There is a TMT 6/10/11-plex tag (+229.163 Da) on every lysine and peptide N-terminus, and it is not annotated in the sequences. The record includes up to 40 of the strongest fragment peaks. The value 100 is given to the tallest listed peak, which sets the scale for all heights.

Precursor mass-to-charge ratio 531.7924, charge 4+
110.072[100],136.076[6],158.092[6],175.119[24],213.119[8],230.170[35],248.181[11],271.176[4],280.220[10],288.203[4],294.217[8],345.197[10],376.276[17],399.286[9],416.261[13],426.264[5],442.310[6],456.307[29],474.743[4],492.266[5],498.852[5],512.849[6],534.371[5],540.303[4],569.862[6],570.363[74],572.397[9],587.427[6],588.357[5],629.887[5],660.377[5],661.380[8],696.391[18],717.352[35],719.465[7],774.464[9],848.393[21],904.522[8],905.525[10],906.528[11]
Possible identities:
1. KPLNIDHMGEDQLR (99%)
Mods: only the fixed ones
Chemical formula: C86[13C]8H156N24[15N]2O27S
Calculated monoisotopic mass: 2123.1563 Da
Error: -7.4 ppm
Matched intensity: 67%
Bond coverage: 10 of 13
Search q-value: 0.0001
From protein: Troponin T, slow skeletal muscle (TNNT1, A0A5F5PEL3)
Protein positions: 182-195
Organism: Equus caballus
Order taken from the database: P2-L3, G9-D11
Peak identities: 110.072 [immonium H]; 158.092 [y1-NH3]; 175.119 [y1]; 230.170 [intact tag]; 271.176 [y2-NH3]; 288.203 [y2]; 294.217 [b1++]; 399.286 [b3++]; 416.261 [y3]; 426.264 [b7+++]; 456.307 [b4++]; 512.849 [b5++]; 570.363 [b6++]; 587.427 [b1]; 629.887 [b7-H2O++]; 717.352 [y6]; 848.393 [y7]

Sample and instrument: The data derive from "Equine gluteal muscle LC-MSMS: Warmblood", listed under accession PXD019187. Organism(s): Equus caballus. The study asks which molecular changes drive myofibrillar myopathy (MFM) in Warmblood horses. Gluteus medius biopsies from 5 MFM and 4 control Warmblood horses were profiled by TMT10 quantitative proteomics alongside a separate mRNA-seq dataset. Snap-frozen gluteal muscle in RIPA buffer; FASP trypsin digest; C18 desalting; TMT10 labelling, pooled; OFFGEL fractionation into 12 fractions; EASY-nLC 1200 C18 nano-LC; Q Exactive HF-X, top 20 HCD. Conditions of this sample: strain: Warmblood; material: gluteus medius muscle; mixed groups: myofibrillar myopathy and control horses in one TMT10 set; extract: RIPA buffer protein extract, tryptic peptides. The peptides result from digestion with trypsin.